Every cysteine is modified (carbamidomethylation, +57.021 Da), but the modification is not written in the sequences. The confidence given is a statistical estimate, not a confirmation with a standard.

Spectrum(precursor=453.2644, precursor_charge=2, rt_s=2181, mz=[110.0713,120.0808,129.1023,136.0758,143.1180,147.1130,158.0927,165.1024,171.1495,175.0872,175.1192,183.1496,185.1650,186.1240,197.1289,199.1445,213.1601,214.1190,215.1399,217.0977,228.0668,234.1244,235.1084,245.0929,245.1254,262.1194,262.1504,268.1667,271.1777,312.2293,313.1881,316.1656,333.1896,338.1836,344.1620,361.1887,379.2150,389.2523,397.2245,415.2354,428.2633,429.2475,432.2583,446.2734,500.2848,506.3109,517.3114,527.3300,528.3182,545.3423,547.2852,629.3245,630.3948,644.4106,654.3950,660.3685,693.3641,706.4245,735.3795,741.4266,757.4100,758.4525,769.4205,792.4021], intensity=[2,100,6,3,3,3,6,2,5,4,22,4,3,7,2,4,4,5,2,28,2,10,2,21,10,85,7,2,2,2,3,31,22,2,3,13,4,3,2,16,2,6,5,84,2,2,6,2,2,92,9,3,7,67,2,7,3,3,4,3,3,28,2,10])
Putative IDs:
#1 FNVVLASR | firm, 99%
Chemical formula: C41H68N12O11
Monoisotopic mass: 904.5131 Da
Precursor error: +1.3 ppm
Bonds covered: 7 of 7
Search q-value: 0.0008
Observed mass: 904.514 Da
Stretches of unproven order: none
Marked peaks: imm(F) (120.0808); y1-NH3 (158.0927); internal VV-CO (171.1495); y1 (175.1192); internal VL-CO (185.1650); internal NV-CO (186.1240); internal VV (199.1445); internal VL (213.1601); internal NV (214.1190); a2 (234.1244); b2-NH3 (245.0929); y2-NH3 (245.1254); b2 (262.1194); y2 (262.1504); internal VVL (312.2293); internal NVV (313.1881); y3-NH3 (316.1656); y3 (333.1896); b3-NH3 (344.1620); b3 (361.1887); y4-H2O (428.2633); y4-NH3 (429.2475); y4 (446.2734); y5-H2O (527.3300); y5-NH3 (528.3182); y5 (545.3423); y6 (644.4106); y7-NH3 (741.4266); y7 (758.4525)

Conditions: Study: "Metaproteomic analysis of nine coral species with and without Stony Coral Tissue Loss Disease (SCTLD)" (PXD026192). The proteins were cleaved with trypsin. Mass spectrometer used: Orbitrap Fusion Lumos.